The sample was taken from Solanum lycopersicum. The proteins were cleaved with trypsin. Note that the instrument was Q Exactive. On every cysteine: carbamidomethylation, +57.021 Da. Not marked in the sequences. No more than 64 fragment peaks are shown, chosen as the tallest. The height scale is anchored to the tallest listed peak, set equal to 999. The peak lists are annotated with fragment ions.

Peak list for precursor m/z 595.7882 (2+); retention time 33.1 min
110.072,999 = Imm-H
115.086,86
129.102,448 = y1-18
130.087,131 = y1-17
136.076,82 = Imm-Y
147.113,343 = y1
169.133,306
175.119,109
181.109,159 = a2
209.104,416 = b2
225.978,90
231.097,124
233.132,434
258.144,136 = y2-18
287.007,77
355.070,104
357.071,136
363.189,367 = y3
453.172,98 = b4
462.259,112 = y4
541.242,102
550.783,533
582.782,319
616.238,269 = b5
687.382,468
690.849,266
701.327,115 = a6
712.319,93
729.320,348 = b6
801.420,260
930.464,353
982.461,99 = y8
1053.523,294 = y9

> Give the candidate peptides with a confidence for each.
HAEDYIVSEK
Confidence: very high

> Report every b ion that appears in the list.
b2, b4, b5 and b6.

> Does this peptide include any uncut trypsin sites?
No site was missed.